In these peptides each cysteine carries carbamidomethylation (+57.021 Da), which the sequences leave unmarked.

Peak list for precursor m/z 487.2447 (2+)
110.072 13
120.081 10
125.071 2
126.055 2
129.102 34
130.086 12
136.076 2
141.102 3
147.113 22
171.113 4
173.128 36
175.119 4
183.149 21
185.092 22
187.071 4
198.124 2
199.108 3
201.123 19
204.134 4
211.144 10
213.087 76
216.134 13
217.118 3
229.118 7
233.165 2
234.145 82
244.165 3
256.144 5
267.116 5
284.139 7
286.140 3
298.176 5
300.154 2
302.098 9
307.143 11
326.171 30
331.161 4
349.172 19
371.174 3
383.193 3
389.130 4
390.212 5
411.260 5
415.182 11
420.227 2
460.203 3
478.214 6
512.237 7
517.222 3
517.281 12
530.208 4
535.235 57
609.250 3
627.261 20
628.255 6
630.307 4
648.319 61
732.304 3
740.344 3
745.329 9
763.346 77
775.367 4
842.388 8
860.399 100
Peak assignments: y8 = 860.40, y2 = 234.15, y7 = 763.35, int(PD) = 213.09, y6 = 648.32, y5 = 535.24, y1-H2O = 129.10, b3 = 326.17, y1 = 147.11, int(PD-CO) = 185.09, a2 = 183.15, int(PDIGED) = 627.26, int(DI-CO) = 201.12, y3 = 349.17, y2-H2O = 216.13, y1-NH3 = 130.09, int(DIGE) = 415.18, b2 = 211.14, int(GED) = 302.10, y7-H2O = 745.33, y8-H2O = 842.39, int(DI) = 229.12, int(PDIGE) = 512.24, y4 = 478.21, a3 = 298.18, int(GEDS) = 389.13, int(IG) = 171.11, int(GE) = 187.07, y6-H2O = 630.31, y3-H2O = 331.16, int(PDIG) = 383.19, y5-H2O = 517.22, int(DIG) = 286.14, b7 = 740.34, y4-H2O = 460.20, y2-NH3 = 217.12, int(IGE) = 300.15
Match: LPDIGEDSK (firm, 99%)
Mass error: -1.6 ppm
Protein: NADH dehydrogenase [ubiquinone] 1 beta subcomplex subunit 8, mitochondrial (LOC118262902, A0A2H1W0K5)
Protein positions: 77-85
Organism: Spodoptera frugiperda
Stretches of unproven order: none

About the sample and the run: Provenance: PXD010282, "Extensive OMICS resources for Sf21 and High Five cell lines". The study's record names Spodoptera frugiperda and Trichoplusia ni. Sample details: strain: Sf21; material: cells; extract: tryptic peptides, high pH reversed-phase prefractionated; method: MaxQuant Andromeda peak list, HCD FTMS. Proteins were cut into peptides with trypsin. These are deconvoluted peaks, so an ion of higher charge, the precursor included, can appear at its 1+ m/z.